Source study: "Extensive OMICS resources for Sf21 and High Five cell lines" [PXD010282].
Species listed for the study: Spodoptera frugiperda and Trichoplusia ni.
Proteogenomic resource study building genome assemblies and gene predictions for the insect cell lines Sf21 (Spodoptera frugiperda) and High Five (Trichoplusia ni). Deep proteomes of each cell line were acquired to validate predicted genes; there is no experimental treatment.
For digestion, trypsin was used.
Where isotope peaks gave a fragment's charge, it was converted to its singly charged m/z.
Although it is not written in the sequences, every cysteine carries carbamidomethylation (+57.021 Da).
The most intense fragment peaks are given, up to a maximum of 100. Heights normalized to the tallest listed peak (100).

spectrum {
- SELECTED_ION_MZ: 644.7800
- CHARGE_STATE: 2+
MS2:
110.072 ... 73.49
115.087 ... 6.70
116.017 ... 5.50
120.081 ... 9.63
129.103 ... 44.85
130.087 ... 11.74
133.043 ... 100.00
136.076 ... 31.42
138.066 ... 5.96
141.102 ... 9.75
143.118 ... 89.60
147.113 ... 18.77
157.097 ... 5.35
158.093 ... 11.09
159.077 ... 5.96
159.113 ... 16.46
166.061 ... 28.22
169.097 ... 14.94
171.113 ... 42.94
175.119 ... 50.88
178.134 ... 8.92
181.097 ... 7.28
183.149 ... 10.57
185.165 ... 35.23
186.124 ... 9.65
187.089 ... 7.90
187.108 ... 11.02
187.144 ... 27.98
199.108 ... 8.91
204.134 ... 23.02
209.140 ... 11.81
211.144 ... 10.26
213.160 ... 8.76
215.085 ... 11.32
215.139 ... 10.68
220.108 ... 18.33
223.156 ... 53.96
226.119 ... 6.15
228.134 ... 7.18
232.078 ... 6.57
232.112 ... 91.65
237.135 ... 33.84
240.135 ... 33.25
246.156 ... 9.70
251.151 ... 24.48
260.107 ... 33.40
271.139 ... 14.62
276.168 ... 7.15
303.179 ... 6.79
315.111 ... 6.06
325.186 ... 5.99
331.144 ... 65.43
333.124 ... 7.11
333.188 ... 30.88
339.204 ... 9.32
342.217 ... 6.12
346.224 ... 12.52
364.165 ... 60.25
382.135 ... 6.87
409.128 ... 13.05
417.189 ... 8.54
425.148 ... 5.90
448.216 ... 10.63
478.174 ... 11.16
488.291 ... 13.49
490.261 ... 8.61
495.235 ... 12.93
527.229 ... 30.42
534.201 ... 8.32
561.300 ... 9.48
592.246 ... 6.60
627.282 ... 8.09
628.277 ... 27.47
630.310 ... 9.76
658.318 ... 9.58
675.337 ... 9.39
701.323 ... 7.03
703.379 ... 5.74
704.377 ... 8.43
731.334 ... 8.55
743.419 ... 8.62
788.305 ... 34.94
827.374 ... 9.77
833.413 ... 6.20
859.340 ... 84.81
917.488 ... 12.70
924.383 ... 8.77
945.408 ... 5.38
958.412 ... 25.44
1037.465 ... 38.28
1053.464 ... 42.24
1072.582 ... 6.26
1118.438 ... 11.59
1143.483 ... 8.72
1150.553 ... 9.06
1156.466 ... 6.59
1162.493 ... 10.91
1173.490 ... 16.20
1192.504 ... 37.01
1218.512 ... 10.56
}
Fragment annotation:
mz,ion
129.10,y(1)-H2O
130.09,y(1)-NH3
133.04,imm C(cam)
136.08,imm Y
143.12,a(2)
147.11,y(1)
171.11,b(2)
186.12,y(2)-H2O
187.11,y(2)-NH3
204.13,y(2)
315.11,internal ACT-H2O
331.14,b(3)
333.12,internal ACT
364.17,y(3)
425.15,internal CTY
527.23,y(4)
628.28,y(5)
788.31,y(6)
859.34,y(7)
958.41,y(8)
1118.44,y(9)
Candidate: AVCVACTYCGK (secure)
Calculated mass: 1287.5410 Da
Precursor error: +3.4 ppm
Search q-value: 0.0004
Measured neutral mass: 1287.545 Da